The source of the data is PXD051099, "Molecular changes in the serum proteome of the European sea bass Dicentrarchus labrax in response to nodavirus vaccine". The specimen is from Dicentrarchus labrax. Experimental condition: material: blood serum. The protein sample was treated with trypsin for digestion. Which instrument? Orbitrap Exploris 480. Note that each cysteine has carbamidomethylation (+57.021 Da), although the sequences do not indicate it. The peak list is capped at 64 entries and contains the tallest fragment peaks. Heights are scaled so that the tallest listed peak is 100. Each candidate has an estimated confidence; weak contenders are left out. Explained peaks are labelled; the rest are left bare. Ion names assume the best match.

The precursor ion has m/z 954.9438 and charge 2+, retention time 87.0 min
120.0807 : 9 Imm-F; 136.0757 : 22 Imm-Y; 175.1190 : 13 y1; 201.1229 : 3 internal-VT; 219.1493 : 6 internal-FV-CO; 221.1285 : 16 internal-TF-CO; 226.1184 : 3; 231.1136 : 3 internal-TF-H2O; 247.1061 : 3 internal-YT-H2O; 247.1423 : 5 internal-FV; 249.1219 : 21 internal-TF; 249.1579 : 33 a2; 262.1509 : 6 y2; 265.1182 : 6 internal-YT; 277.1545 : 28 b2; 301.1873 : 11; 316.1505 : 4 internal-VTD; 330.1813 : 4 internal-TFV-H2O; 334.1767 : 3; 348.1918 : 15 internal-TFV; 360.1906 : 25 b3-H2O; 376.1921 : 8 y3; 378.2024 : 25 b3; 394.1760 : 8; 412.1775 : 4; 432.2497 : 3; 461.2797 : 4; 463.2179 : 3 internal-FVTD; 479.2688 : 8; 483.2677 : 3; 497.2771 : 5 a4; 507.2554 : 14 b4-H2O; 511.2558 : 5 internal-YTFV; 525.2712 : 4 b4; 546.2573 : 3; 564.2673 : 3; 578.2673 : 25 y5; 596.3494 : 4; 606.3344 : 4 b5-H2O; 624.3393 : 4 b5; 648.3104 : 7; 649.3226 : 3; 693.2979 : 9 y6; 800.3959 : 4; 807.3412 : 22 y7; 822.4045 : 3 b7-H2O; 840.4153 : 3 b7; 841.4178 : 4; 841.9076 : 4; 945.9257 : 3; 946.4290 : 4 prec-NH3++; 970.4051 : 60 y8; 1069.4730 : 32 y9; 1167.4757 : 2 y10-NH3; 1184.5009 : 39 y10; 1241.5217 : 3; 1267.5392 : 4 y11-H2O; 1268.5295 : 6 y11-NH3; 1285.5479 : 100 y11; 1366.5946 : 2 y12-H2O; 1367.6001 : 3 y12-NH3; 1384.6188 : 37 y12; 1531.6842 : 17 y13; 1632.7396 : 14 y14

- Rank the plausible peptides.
  LYTFVTDVYNDAMNSR
Est. probability: 99%
Alternatives: none in contention

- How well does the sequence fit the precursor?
  Calculated m/z: 954.9435; error: +0.4 ppm.

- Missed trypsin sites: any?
  There are none.

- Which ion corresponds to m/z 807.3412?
  The signal at m/z 807.3412 is annotated y7: the last 7 residues (NDAMNSR), charge 1+.

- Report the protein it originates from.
  Vitellogenin domain-containing protein (pum2, A0A8C4GTF6), residues 3157 to 3172.